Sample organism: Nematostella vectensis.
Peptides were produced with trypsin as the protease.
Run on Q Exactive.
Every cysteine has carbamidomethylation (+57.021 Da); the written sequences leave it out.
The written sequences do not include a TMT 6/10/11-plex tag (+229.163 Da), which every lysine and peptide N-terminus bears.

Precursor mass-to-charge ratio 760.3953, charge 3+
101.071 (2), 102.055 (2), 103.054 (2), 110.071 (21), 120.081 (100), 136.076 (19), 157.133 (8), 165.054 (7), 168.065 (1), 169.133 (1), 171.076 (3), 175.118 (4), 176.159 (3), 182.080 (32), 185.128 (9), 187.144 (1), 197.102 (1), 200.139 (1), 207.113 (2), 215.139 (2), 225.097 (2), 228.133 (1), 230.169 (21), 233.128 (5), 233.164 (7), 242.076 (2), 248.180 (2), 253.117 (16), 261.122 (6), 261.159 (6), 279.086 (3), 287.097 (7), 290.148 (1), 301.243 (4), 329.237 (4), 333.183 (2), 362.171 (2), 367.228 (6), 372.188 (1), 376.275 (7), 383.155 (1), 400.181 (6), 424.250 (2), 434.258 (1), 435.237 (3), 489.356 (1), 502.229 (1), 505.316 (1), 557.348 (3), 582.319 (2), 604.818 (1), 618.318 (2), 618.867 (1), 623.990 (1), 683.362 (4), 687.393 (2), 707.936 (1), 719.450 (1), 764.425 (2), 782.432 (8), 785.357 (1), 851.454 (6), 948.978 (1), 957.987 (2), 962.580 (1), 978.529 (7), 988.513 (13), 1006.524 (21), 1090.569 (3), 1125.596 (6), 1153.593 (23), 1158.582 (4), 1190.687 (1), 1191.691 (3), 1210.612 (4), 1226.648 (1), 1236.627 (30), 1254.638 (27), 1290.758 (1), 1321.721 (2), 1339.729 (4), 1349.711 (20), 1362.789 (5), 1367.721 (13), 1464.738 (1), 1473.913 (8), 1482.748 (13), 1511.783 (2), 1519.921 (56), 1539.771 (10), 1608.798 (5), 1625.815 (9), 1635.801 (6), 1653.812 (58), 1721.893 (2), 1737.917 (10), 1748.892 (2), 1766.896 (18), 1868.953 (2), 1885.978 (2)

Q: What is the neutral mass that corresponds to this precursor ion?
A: 2278.164 Da, calculated as (m/z − 1.00728) × 3.

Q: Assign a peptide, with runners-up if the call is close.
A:
  HGASTVSHFTIDGNLFLAY | very strong, 99%

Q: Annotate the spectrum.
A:
* 182.080 = y1
* 253.117 = y2
* 367.228 = b1
* 424.250 = b2
* 582.319 = b4
* 683.362 = b5
* 782.432 = b6
* 435.237 = b7²⁺
* 1006.524 = b8
* 1153.593 = b9
* 1254.638 = b10
* 1367.721 = b11
* 1482.748 = b12
* 1539.771 = b13
* 1653.812 = b14
* 1766.896 = b15
* 333.183 = b5-H2O²⁺
* 764.425 = b6-H2O
* 851.454 = b7-H2O
* 988.513 = b8-H2O
* 1236.627 = b10-H2O
* 1349.711 = b11-H2O
* 1464.738 = b12-H2O
* 1635.801 = b14-H2O
* 1748.892 = b15-H2O
* 948.978 = b16-NH3²⁺
* 978.529 = a8
* 1125.596 = a9
* 1226.648 = a10
* 1339.729 = a11
* 1511.783 = a13
* 1625.815 = a14
* 157.133 = int. LA-CO
* 185.128 = int. LA
* 187.144 = int. TI-CO
* 197.102 = int. SH-CO
* 200.139 = int. NL-CO
* 215.139 = int. TI
* 225.097 = int. SH
* 228.133 = int. NL
* 233.164 = int. LF-CO
* 261.159 = int. LF
* 287.097 = int. DGN
* 400.181 = int. IDGN
* 110.071 = imm. H
* 120.081 = imm. F
* 136.076 = imm. Y
* 230.169 = cleaved tag

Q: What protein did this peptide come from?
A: Uncharacterized protein (NEMVEDRAFT_v1g222660, A7T5M4), residues 12 to 30 (not unique: other genes encoding it, 1).

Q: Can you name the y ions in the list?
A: y1 and y2.

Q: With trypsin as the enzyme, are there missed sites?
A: None were missed.

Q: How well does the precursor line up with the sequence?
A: Error in ppm: +2.4 (calculated m/z 760.3935).